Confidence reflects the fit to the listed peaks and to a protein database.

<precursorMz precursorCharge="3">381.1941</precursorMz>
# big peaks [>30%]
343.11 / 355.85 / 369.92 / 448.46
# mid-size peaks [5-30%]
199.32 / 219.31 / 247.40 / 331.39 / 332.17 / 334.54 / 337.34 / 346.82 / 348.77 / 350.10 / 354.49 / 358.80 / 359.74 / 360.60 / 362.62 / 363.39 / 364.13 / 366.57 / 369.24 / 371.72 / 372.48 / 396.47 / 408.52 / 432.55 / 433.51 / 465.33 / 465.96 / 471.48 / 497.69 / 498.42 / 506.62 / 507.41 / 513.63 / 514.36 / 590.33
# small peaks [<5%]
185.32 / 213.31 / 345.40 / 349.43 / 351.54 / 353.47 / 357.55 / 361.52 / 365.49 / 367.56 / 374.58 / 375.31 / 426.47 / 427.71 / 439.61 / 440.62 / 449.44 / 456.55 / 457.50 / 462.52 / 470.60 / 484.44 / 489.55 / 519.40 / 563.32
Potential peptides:
#1 DPNVHSM(ox)VVK, firm, 98%
Modifications: oxidation on M7; Error: +0.6 ppm; Bonds covered: 6 of 9; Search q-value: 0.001
Identified fragments:
y9+++: 343.11
y6++: 358.80
y7++: 408.52
b8++: 448.46
y8++: 465.33
y9++: 513.63
b5: 563.32

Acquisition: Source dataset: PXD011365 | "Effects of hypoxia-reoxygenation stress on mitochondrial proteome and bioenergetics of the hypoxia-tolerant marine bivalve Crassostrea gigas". The sample originates from Magallana gigas. Experimental condition: material: gill mitochondria; extract: phosphoprotein-enriched mitochondrial proteins. Digest: trypsin. Fragments were measured at unit resolution, so match them within 0.5 m/z.